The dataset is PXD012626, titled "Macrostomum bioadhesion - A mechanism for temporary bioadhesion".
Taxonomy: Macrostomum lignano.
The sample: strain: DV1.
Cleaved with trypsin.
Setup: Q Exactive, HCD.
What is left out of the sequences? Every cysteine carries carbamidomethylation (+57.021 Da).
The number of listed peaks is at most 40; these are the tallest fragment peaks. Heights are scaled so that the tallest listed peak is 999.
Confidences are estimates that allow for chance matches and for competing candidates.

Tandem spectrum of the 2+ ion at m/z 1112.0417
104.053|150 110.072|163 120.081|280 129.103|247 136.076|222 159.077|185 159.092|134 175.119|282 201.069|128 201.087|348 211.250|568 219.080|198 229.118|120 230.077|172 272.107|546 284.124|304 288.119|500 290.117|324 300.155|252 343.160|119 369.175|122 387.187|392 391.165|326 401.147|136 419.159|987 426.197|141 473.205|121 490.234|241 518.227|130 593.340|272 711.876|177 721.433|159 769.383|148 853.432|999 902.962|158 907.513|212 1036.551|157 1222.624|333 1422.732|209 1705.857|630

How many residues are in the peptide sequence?
It contains 20 residues.

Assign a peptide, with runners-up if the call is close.
MSAEVPADSLGEEWKGYVVR [very strong, 99%]

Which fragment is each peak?
imm. M = 104.053 | imm. Y = 136.076 | SA internal = 159.077 | imm. W = 159.092 | y1 = 175.119 | b2-H2O = 201.069 | AE internal = 201.087 | b2 = 219.080 | EV internal = 229.118 | b3-H2O = 272.107 | PAD internal = 284.124 | SAE internal = 288.119 | b3 = 290.117 | AEV internal = 300.155 | SAEV internal = 387.187 | a4 = 391.165 | b4-H2O = 401.147 | b4 = 419.159 | a5 = 490.234 | b5 = 518.227 | y5 = 593.340 | y12++ = 711.876 | y6 = 721.433 | y13++ = 769.383 | y15++ = 853.432 | y16++ = 902.962 | y7 = 907.513 | y8 = 1036.551 | y10 = 1222.624 | y12 = 1422.732 | y15 = 1705.857

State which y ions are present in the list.
y1, y5, y6, y7, y8, y10, y12, y13, y15 and y16.